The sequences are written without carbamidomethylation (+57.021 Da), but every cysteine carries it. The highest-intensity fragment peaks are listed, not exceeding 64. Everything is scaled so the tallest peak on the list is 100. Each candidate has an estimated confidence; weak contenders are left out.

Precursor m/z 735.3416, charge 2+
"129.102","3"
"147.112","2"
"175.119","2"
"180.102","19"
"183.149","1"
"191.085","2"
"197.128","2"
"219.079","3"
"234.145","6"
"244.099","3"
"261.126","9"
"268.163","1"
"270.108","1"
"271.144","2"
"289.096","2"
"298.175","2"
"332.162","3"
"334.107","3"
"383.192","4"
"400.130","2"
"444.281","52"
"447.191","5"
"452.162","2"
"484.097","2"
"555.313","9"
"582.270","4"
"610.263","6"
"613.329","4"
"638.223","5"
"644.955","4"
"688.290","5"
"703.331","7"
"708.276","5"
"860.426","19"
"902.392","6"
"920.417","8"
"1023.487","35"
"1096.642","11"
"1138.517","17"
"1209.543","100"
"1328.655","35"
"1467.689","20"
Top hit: IM[Oxidation]ADYCQQPLSK, almost certain
Modified residues: oxidation on M2; Precursor error: -0.3 ppm; Cleavages seen: 7 of 11; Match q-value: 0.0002
Fragment annotation:
"129.102","3" y1-H2O
"147.112","2" y1
"175.119","2" unassigned
"180.102","19" unassigned
"183.149","1" unassigned
"191.085","2" int. M[Oxidation]A-CO
"197.128","2" b2-CH4SO
"219.079","3" int. M[Oxidation]A
"234.145","6" y2
"244.099","3" unassigned
"261.126","9" b2
"268.163","1" b3-CH4SO
"270.108","1" unassigned
"271.144","2" unassigned
"289.096","2" int. CQ
"298.175","2" int. PLS
"332.162","3" b3
"334.107","3" int. M[Oxidation]AD
"383.192","4" b4-CH4SO
"400.130","2" unassigned
"444.281","52" y4
"447.191","5" b4
"452.162","2" int. YCQ
"484.097","2" unassigned
"555.313","9" y5-NH3
"582.270","4" unassigned
"610.263","6" unassigned
"613.329","4" unassigned
"638.223","5" unassigned
"644.955","4" unassigned
"688.290","5" unassigned
"703.331","7" unassigned
"708.276","5" unassigned
"860.426","19" y7
"902.392","6" unassigned
"920.417","8" unassigned
"1023.487","35" y8
"1096.642","11" unassigned
"1138.517","17" y9
"1209.543","100" y10
"1328.655","35" unassigned
"1467.689","20" unassigned

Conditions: Biological source: Chlamydomonas reinhardtii. Sample details: material: cells, membrane-enriched pellet; treatment: UV-B; time: 16 h; medium: High Salt Medium. The digesting enzyme was trypsin. Measured on Q Exactive HF.